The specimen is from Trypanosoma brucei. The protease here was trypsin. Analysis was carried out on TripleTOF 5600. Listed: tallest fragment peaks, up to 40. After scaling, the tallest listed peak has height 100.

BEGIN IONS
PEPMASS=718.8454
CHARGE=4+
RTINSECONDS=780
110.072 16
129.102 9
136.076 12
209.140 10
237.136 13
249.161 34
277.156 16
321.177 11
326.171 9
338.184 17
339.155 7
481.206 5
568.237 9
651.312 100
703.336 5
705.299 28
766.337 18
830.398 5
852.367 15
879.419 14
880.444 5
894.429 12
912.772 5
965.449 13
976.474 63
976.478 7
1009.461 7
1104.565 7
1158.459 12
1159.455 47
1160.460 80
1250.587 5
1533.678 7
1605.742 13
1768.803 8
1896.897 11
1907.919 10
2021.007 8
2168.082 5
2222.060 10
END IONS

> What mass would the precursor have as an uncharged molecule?
Result 2871.352 Da; calc: (m/z − 1.00728) × 4.

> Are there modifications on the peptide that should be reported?
Nope.

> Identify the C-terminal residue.
Arginine (R).

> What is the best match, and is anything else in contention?
HVDESHFLTTTHEAYKPIDPSEYR
Confidence in the match: secure

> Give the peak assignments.
338.184 y(2)
651.312 y(5)
766.337 y(6)
879.419 y(7)
976.474 y(8)
1104.565 y(9)
1907.919 y(16)
2021.007 y(17)
2168.082 y(18)
237.136 b(2)
481.206 b(4)
568.237 b(5)
705.299 b(6)
852.367 b(7)
965.449 b(8)
703.336 b(12)++
1605.742 b(14)
1768.803 b(15)
1896.897 b(16)
2222.060 b(19)
1250.587 b(11)-H2O
209.140 a(2)
326.171 int PID
110.072 H immonium
136.076 Y immonium

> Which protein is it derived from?
Microtubule-associated protein P320 (P21787), residues 19 to 42.